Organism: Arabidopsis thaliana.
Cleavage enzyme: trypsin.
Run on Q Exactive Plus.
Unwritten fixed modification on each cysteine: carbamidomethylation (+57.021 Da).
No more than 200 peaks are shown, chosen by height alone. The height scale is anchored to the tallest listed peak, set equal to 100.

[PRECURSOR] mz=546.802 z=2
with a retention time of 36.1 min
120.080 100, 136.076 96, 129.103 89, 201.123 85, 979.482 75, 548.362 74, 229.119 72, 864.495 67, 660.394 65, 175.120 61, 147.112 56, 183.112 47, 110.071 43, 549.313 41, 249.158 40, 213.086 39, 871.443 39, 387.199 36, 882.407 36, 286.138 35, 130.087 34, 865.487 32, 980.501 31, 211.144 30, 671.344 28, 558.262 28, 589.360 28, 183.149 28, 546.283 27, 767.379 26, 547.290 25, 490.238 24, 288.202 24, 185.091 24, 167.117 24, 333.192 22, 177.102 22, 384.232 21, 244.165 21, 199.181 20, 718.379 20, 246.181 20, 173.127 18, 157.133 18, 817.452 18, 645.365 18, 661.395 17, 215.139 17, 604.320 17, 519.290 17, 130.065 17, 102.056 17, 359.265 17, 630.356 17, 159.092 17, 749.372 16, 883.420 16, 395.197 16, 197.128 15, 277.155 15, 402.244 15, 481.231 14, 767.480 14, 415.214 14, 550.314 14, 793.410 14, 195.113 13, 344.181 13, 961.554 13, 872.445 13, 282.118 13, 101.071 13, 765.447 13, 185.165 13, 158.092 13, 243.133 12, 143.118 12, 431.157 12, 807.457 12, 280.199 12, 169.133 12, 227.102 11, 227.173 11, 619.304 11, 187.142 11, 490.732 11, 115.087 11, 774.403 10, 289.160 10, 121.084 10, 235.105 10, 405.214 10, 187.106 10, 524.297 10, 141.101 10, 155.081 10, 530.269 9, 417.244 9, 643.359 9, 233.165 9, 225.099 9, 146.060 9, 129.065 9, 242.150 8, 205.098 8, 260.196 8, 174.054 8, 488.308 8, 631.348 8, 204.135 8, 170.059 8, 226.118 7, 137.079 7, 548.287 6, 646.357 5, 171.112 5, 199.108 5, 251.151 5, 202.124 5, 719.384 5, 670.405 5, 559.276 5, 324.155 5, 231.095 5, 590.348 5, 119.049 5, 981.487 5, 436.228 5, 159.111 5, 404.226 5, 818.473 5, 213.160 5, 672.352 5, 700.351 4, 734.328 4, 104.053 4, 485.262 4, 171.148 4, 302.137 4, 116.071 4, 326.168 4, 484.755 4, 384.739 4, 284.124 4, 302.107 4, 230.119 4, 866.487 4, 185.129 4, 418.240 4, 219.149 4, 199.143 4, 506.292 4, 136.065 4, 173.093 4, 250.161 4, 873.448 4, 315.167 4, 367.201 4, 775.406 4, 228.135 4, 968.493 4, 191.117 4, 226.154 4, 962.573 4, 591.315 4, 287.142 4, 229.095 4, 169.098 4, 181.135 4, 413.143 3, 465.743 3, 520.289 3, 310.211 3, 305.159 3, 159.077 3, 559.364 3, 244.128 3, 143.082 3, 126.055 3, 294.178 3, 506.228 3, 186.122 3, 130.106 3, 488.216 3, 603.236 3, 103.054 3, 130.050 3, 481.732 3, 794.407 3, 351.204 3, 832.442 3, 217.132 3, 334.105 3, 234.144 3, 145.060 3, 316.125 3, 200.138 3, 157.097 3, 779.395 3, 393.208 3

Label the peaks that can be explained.
E immonium at 102.056, F immonium at 120.080, F immonium M+1 at 121.084, y1-H2O at 129.103, y1-NH3 at 130.087, y1 at 147.112, a2 at 201.123, a2 M+1 at 202.124, b2 at 229.119, y2 at 246.181, internal ATE-H2O at 284.124, b3 at 286.138, b3 M+1 at 287.142, internal ATE at 302.137, internal TEL-H2O at 326.168, internal TEL at 344.181, y3 at 359.265, y4 at 488.308, y5 at 589.360, y6-NH3 at 643.359, y6 at 660.394, y6 M+1 at 661.395, b7 at 734.328, y7 at 807.457, y8 at 864.495

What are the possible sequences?
  LDGFATELVK	almost certain, 99%

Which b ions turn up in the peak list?
b2, b3 and b7.